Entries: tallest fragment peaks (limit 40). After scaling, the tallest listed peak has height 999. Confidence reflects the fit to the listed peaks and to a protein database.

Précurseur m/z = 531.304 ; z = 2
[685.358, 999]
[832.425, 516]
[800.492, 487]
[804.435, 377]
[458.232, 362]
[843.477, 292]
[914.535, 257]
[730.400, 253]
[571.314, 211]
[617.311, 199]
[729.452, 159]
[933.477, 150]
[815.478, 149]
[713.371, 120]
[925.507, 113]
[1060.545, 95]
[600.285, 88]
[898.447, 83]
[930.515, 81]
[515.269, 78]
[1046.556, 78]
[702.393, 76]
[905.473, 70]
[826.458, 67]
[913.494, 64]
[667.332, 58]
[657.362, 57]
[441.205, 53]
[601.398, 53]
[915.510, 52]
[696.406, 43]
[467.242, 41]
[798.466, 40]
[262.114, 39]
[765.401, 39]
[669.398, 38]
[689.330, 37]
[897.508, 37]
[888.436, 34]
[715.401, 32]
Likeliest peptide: FNAQRIISL
Confidence: 99%
Modified residues: none; Theoretical neutral mass: 1060.6029 Da; Explained intensity: 39%; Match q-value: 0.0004; Neutral mass: 1060.593 Da
Annotated peaks:
262.114	b2
600.285	b5-NH3
601.398	y5
617.311	b5
702.393	a6
713.371	b6-NH3
729.452	y6
730.400	b6
800.492	y7
815.478	a7
826.458	b7-NH3
843.477	b7
897.508	y8-NH3
914.535	y8
930.515	b8

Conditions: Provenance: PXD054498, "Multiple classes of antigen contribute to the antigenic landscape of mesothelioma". The sample material stems from Homo sapiens. Sample conditions: material: pleural effusion cells; clinical group: epithelioid malignant pleural mesothelioma; extract: HLA class I peptides (W6/32 immunoprecipitation). Peptides analyzed as is, no protease digest. The peptides were measured on Bruker Daltonics timsTOF series.